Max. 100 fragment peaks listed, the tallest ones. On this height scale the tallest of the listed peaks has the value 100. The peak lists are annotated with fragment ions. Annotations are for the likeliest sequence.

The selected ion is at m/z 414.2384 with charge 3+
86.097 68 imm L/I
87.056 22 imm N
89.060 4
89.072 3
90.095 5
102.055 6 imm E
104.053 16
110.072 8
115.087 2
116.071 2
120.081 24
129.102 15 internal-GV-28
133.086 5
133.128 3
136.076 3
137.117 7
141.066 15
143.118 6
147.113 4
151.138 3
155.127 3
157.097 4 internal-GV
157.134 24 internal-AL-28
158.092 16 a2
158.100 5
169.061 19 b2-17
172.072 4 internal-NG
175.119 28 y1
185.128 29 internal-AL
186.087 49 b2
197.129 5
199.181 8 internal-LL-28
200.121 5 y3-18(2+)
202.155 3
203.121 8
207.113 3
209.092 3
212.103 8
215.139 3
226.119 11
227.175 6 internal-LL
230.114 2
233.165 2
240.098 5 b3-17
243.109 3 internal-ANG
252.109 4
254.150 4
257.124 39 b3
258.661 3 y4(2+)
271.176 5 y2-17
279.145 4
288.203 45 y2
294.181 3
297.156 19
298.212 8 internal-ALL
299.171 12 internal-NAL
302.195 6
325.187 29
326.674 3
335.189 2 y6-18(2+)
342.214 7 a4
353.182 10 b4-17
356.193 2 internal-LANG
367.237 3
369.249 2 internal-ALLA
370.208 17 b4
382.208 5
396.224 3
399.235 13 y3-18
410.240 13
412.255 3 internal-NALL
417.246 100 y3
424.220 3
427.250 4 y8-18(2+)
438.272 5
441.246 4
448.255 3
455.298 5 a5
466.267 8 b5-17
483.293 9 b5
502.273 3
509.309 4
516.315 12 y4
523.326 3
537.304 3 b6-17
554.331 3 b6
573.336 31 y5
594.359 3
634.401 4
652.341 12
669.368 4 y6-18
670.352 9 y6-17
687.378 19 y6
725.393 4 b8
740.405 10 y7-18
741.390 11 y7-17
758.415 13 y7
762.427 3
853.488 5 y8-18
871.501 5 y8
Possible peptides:
* ANALLANGVELR 0.99
PTMs: none; Calculated mass: 1239.6935 Da; Protein: Tumor necrosis factor (TNF, P01375); Organism: Homo sapiens; Order not shown by the fragments: A1-N2

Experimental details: Species: Homo sapiens. Sample conditions: strain: A549; material: cells; treatment: TNF-alpha; extract: FLAG-TNF receptor complex pull-down, in-gel digestion; method: SILAC labelling; fraction: 5. The enzyme used for digestion was trypsin. The data were collected using HCD fragmentation.